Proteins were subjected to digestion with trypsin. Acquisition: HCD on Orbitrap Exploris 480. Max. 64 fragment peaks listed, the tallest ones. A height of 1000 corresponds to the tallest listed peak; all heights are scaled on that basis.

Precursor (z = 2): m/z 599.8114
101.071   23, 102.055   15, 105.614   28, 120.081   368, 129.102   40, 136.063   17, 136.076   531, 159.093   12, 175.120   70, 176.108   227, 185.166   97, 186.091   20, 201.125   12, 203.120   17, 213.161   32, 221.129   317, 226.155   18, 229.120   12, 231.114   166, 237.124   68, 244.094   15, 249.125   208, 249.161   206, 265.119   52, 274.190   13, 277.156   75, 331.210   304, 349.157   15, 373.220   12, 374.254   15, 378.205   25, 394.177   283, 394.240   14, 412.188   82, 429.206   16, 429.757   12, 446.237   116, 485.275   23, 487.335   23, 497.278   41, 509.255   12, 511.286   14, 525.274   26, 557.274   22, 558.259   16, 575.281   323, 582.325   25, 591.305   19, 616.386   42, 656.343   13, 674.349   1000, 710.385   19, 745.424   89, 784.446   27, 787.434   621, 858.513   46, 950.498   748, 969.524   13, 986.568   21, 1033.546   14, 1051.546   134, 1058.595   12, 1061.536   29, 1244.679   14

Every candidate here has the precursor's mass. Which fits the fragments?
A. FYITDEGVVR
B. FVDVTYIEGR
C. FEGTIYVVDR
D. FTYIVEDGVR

Candidate D. Matched fragment ions of the b and y series: 5 for A, 2 for B, 2 for C and 12 for D.

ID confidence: 0.99
Ion assignments:
175.120 → y1
274.190 → y2
331.210 → y3
446.237 → y4
575.281 → y5
674.349 → y6
787.434 → y7
950.498 → y8
1051.546 → y9
249.125 → b2
412.188 → b3
525.274 → b4
429.206 → y4-NH3
557.274 → y5-H2O
558.259 → y5-NH3
656.343 → y6-H2O
231.114 → b2-H2O
394.177 → b3-H2O
221.129 → a2
497.278 → a4
185.166 → internal IV-CO
201.125 → internal VE-CO
213.161 → internal IV
229.120 → internal VE
237.124 → internal TY-CO
249.161 → internal YI-CO
265.119 → internal TY
277.156 → internal YI
378.205 → internal TYI
102.055 → imm E
120.081 → imm F
136.076 → imm Y